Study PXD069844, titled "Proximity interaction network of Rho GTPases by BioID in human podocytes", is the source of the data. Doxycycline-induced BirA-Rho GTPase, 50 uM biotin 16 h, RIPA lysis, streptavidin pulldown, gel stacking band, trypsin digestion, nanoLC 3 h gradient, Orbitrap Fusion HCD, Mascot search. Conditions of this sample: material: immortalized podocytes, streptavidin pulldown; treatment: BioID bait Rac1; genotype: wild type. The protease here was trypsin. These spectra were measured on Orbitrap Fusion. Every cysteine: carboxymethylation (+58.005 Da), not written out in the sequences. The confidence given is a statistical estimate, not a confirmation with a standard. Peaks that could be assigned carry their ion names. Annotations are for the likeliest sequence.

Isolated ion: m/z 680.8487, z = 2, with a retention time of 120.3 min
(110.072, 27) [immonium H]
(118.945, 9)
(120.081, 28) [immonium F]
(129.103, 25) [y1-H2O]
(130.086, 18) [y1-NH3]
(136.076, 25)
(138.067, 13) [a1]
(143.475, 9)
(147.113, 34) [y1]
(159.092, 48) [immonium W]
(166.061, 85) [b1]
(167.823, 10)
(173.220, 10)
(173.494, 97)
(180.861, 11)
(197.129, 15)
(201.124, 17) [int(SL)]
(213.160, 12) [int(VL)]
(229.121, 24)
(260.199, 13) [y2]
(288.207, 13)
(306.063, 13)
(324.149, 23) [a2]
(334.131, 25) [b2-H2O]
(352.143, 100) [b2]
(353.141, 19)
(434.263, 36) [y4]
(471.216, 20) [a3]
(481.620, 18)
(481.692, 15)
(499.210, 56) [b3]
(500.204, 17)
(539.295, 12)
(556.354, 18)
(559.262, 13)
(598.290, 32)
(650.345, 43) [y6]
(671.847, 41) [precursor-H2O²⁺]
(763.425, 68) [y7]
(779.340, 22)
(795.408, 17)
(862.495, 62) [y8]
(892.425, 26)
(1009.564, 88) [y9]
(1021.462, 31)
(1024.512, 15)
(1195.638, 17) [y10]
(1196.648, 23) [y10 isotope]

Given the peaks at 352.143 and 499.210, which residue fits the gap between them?
Observed difference: 147.067. Matching residue: phenylalanine (F). Residue mass: 147.068.

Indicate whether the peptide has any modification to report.
Yes - formylation on the N-terminus.

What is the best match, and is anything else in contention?
1. [Formyl]-HWFVLTDSSLK (confidence 0.90)

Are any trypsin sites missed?
No, none.

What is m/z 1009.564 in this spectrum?
Identity of m/z 1009.564: y9 - the last 9 residues (FVLTDSSLK), charge 1+.

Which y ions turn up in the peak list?
y1, y2, y4, y6, y7, y8, y9 and y10.

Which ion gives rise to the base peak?
The peak at m/z 352.143 is assigned to b2, which represents the first 2 residues (HW), charge 1+.